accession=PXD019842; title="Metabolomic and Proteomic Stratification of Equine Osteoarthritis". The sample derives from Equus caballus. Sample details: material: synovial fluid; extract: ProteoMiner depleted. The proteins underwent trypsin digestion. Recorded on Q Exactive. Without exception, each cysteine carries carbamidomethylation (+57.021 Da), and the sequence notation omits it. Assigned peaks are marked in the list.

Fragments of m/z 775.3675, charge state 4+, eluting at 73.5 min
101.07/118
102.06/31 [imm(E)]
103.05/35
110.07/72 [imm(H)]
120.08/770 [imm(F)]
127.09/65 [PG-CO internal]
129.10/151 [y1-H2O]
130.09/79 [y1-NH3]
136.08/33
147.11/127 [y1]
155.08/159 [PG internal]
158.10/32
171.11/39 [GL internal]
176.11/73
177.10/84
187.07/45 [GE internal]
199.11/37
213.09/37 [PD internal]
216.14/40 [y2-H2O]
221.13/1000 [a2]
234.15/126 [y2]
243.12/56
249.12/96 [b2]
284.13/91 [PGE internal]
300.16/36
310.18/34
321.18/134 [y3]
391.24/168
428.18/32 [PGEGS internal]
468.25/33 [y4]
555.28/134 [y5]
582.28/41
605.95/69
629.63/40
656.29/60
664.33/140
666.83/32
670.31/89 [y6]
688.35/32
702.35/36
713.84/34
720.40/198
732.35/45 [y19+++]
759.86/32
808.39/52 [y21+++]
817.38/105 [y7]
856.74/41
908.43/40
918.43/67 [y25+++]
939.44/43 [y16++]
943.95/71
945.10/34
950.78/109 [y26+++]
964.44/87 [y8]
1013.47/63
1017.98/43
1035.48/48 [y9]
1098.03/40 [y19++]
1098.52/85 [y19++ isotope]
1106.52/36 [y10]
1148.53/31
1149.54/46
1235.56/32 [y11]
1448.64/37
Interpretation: TFPGEGSLDGLFHRHPDEAAFFDSFSSK (confidence 0.99)
Calculated mass: 3097.4206 Da
Error: +6.5 ppm
Explained intensity: 69%
Bond coverage: 16 of 27
Observed mass: 3097.441 Da
Order not shown by the fragments: T1-F2, G4-S7, L8-D9, G10-F12, H13-D17